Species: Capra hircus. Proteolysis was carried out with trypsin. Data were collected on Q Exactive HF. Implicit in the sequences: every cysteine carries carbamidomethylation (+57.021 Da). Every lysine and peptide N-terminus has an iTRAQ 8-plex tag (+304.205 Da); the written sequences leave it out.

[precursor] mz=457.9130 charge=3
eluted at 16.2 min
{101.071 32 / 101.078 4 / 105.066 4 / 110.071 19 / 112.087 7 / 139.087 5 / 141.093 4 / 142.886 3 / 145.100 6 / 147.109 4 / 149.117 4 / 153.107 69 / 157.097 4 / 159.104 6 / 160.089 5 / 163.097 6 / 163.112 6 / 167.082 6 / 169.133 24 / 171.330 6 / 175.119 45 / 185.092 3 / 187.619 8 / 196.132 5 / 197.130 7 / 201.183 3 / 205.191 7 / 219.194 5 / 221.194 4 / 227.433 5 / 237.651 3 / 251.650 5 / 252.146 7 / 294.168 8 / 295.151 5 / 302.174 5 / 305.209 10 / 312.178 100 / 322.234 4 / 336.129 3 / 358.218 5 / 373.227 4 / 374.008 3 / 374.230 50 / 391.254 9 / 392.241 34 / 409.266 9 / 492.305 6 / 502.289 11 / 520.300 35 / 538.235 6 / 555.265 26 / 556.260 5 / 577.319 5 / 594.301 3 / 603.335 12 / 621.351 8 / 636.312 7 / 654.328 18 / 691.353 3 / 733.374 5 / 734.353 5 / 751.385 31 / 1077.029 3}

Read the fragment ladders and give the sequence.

A precursor at m/z 457.9130 with charge 3+ means a neutral mass of 1370.717 Da.

y ladder as read from the C-terminus, with water plus a proton (19.018) as the base:
y1 175.119: +156.101 = R
y2 312.178: +137.059 = H
y4 555.265: +243.087 = a gap consistent with D + Q, or E + N, or G + W
y5 654.328: +99.063 = V
y6 751.385: +97.057 = P
Step from the last y ion to MH+: 620.34 = a gap consistent with C(+57.02) + R, after taking off the terminal +304.21

b-ion ladder, read starting at the N-terminus, from a single proton (1.007):
b1 392.241: +391.234 = S with the terminal +304.21
b2 520.300: +128.059 = Q
b3 621.351: +101.051 = T

These singly charged ions give only part of the sequence: SQTPV(243.087 Da)HR.

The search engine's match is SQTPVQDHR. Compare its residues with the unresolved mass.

243.087: QD, 243.086 by calculation
The peptide's calculated mass is 1370.721 Da.

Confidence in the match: near certain
Peak assignments:
y1: 175.119
y2: 312.178
y4: 555.265
y5: 654.328
y6: 751.385
b1: 392.241
b2: 520.300
b3: 621.351
y2-18: 294.168
y2-17: 295.151
y4-17: 538.235
y5-18: 636.312
y6-18: 733.374
y6-17: 734.353
b2-18: 502.289
b3-18: 603.335
a2: 492.305
int(PV-28): 169.133
int(PV): 197.130
Q immonium: 101.071
H immonium: 110.071
R-17 immonium: 112.087